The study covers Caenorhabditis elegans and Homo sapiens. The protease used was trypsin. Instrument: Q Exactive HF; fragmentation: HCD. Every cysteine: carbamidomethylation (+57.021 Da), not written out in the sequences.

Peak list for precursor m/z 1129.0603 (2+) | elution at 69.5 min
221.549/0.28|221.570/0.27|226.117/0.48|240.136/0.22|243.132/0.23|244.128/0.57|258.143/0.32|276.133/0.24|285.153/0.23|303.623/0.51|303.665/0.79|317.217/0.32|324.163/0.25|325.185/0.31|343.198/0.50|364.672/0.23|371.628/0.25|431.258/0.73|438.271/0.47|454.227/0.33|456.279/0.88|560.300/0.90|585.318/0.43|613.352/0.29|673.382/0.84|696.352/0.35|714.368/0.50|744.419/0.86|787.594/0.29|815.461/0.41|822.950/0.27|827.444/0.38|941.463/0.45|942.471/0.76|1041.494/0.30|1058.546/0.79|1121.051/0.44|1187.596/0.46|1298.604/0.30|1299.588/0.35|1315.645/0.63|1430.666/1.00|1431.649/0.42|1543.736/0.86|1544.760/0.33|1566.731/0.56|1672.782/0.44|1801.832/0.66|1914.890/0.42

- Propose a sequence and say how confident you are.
  VDKIEELDQENEAALENGIK (confidence 0.99)

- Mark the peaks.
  [(243.132, "internal IE"), (244.128, "internal DK"), (285.153, "internal NGI"), (317.217, "y3"), (325.185, "b3-H2O"), (343.198, "b3"), (431.258, "y4"), (438.271, "b4-H2O"), (456.279, "b4"), (560.300, "y5"), (585.318, "b5"), (673.382, "y6"), (696.352, "b6-H2O"), (714.368, "b6"), (744.419, "y7"), (815.461, "y8"), (827.444, "b7"), (942.471, "b8"), (1041.494, "y10-NH3"), (1058.546, "y10"), (1187.596, "y11"), (1298.604, "y12-NH3"), (1315.645, "y12"), (1430.666, "y13"), (1543.736, "y14"), (1566.731, "b14-H2O"), (1672.782, "y15"), (1801.832, "y16"), (1914.890, "y17")]

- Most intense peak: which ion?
  That's y13 at m/z 1430.666, in other words the last 13 residues (DQENEAALENGIK), charge 1+.

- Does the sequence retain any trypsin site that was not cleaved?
  The peptide has 1, after K3.

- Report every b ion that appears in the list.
  b3, b4, b5, b6, b7 and b8.